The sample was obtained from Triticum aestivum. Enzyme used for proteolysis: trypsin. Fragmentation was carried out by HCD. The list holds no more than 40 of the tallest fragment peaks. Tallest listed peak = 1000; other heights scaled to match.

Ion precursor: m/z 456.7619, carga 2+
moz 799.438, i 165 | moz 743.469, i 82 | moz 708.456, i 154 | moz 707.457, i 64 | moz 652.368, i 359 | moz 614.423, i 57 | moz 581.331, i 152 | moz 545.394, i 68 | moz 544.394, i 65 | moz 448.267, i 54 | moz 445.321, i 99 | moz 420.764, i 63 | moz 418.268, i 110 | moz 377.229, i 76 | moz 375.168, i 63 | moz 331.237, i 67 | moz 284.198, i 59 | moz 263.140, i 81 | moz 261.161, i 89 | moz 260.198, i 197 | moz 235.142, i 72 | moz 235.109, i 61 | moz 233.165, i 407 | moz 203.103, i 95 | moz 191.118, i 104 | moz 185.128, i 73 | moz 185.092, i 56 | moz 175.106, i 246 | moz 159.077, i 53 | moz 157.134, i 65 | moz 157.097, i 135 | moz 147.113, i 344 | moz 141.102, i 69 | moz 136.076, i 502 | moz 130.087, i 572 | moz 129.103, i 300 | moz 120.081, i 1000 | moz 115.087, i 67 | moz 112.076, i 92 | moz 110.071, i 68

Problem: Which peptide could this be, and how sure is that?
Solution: {"LFAYGTLK": "firm, 99%"}

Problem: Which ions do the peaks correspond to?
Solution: 120.08 (immonium F), 129.10 (y1-H2O), 130.09 (y1-NH3), 136.08 (immonium Y), 147.11 (y1), 159.08 (internal GT), 233.17 (a2), 235.11 (internal AY), 260.20 (y2), 261.16 (b2), 418.27 (y4), 581.33 (y5), 652.37 (y6), 799.44 (y7)

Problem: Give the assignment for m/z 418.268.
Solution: The peak at m/z 418.268 is assigned to y4, which represents the last 4 residues (GTLK), charge 1+.

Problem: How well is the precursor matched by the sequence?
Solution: m/z (calc) = 456.7631; error = -2.6 ppm.

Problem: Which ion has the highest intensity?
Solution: The peak at m/z 120.081 belongs to immonium F, i.e. the immonium ion of phenylalanine.

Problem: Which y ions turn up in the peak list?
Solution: y1, y2, y4, y5, y6 and y7.